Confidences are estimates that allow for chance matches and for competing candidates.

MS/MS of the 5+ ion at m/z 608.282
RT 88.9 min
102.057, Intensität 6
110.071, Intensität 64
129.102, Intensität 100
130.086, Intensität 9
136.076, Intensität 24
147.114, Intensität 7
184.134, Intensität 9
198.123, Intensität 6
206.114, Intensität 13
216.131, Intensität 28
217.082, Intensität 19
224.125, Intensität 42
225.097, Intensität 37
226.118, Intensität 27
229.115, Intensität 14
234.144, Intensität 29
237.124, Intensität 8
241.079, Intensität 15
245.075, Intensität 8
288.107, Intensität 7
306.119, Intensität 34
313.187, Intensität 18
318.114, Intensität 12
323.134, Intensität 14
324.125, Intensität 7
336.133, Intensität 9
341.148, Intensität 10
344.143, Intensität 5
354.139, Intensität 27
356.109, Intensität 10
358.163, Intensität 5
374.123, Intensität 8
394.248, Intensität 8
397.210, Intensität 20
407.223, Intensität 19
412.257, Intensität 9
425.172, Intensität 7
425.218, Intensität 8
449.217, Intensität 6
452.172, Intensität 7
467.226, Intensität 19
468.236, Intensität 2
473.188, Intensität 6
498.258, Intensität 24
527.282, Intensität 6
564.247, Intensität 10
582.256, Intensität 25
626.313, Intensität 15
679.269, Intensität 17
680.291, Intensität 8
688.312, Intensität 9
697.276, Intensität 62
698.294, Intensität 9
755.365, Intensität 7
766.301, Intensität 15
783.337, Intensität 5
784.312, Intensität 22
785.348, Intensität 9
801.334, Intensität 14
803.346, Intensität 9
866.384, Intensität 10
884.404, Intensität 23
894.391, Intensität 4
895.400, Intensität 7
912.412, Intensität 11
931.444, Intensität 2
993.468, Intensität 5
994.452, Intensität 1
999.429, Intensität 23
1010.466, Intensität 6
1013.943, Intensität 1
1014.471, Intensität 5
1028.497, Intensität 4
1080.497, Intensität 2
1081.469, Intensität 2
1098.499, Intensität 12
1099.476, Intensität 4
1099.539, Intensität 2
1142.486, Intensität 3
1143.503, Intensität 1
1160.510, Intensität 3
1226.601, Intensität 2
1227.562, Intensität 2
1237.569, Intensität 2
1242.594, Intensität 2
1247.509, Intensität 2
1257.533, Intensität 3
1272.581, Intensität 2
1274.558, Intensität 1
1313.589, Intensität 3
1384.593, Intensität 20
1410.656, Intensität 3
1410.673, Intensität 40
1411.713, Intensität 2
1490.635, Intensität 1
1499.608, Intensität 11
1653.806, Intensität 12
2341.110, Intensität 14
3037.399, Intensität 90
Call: HSEIDDSKVEEDDKPSKVDEEQTYSK, very high
Theoretical neutral mass: 3036.3684 Da | Order taken from the database: H1-S2, E10-D12, P15-S16
Ions assigned: {"E immonium": 102.057, "H immonium": 110.071, "y1-H2O": 129.102, "y1-NH3": 130.086, "Y immonium": 136.076, "y1": 147.114, "y2-H2O": 216.131, "int(SE)": 217.082, "b2": 225.097, "y2": 234.144, "int(ED)": 245.075, "int(KPS)": 313.187, "b3-H2O": 336.133, "b3": 354.139, "int(EED-H2O)": 356.109, "int(EID)": 358.163, "int(EED)": 374.123, "y3": 397.210, "int(PSKV)": 412.257, "b4-H2O": 449.217, "b4": 467.226, "int(EIDD)": 473.188, "y4": 498.258, "int(PSKVD)": 527.282, "b5-H2O": 564.247, "b5": 582.256, "y5": 626.313, "b6-H2O": 679.269, "b6": 697.276, "y6": 755.365, "b7-H2O": 766.301, "b7": 784.312, "y7-H2O": 866.384, "y7": 884.404, "b8-H2O": 894.391, "b8": 912.412, "b9-H2O": 993.468, "b9-NH3": 994.452, "y8": 999.429, "y17^2": 1013.943, "y9-H2O": 1080.497, "y9-NH3": 1081.469, "y9": 1098.499, "y10": 1226.601, "b12": 1384.593, "y12": 1410.673, "b13": 1499.608, "y14": 1653.806, "y20": 2341.110, "p": 3037.399}

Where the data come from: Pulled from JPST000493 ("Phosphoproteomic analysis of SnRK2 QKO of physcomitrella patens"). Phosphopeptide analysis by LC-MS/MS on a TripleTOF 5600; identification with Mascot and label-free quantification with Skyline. Recorded for this sample: organism: Physcomitrella patens. Enzyme: trypsin. MS/MS acquired on TripleTOF 5600.